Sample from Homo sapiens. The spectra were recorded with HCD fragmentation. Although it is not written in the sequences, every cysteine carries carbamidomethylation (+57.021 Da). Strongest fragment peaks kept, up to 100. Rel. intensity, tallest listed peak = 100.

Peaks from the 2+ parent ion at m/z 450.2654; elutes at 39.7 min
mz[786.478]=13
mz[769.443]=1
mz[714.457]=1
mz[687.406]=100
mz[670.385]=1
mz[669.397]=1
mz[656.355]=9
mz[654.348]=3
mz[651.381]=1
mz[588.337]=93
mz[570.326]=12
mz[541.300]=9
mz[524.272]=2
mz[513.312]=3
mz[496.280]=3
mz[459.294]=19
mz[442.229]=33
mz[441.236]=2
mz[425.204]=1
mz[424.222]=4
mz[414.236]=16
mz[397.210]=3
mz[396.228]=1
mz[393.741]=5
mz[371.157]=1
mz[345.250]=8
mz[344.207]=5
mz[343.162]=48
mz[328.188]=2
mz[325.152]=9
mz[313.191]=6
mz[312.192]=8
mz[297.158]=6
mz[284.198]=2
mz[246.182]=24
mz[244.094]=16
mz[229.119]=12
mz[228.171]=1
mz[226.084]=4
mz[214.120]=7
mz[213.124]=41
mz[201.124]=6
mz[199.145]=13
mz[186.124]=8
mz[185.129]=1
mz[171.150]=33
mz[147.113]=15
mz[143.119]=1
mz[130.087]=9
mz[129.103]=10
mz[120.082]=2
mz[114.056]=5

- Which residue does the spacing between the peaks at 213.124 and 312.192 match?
  They sit 99.068 apart, and that matches valine (V) (residue mass 99.068).

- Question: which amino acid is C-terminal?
  That is lysine (K).

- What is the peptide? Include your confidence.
  (ac)-AVVENVVK
Conf.: secure
Other possibilities: none close

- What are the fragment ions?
  y6 (687.41), y5 (588.34), VEN internal (343.16), b2 (213.12), VVEN internal (442.23), VV-CO internal (171.15), y2 (246.18), y4 (459.29), EN internal (244.09), y1 (147.11), y7 (786.48), VV internal (199.15), VE internal (229.12), y5-H2O (570.33), y1-H2O (129.10), VEN-H2O internal (325.15), y1-NH3 (130.09), NV-CO internal (186.12), y3 (345.25), b3 (312.19), NV internal (214.12), VE-CO internal (201.12), NVV internal (313.19), y7 2+ (393.74), y6 2+ (344.21), b1 (114.06), EN-H2O internal (226.08), b6 (654.35), b4 (441.24), a3 (284.20), VVE internal (328.19), y7-NH3 (769.44), y2-H2O (228.17), y6-NH3 (670.39), a2 (185.13), y6-H2O (669.40)